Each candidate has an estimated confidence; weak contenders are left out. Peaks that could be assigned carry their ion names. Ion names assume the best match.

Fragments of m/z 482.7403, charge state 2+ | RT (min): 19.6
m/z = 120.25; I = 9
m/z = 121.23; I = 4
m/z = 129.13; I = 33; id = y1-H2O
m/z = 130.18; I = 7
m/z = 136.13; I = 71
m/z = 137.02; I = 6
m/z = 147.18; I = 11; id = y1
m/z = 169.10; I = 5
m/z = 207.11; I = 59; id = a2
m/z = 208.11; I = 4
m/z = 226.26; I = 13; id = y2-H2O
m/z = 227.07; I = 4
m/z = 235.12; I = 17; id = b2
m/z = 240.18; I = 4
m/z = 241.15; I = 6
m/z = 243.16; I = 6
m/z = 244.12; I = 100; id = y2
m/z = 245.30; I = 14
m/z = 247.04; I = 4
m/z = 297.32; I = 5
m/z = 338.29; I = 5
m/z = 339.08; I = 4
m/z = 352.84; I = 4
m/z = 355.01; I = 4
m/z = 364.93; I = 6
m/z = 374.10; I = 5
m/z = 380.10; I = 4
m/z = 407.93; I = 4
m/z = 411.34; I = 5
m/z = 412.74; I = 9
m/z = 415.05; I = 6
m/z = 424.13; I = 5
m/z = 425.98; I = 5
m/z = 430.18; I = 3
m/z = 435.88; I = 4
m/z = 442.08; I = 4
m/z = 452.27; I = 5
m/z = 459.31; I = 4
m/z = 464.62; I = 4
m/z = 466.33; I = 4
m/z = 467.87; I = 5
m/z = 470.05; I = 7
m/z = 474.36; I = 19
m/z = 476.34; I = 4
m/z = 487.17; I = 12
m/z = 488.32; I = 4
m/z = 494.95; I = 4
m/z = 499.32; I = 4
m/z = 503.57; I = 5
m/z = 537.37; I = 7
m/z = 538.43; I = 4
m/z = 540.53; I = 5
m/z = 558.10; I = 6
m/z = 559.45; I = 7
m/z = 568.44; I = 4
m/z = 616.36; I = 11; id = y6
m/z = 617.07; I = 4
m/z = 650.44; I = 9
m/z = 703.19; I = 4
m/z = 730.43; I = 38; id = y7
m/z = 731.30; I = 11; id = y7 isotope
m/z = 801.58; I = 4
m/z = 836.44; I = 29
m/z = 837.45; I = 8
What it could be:
1. YANGSLDPK [99%]
Modified residues: none; Calculated monoisotopic mass: 963.4662 Da; Error: -0.1 ppm; Protein: Fructose-1,6-bisphosphate aldolase (fba, A0A1S1NYK5); Location: 344-352; Species: Methylorubrum extorquens

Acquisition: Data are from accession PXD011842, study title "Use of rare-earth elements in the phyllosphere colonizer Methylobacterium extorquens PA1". The sample derives from Methylorubrum extorquens PA1. The sample: strain: PA1; material: bacterial cells. Proteolysis was carried out with trypsin. Peptides were fragmented with HCD and the spectra were recorded on Orbitrap Fusion. Low-resolution MS/MS; allow 0.5 m/z on fragment masses.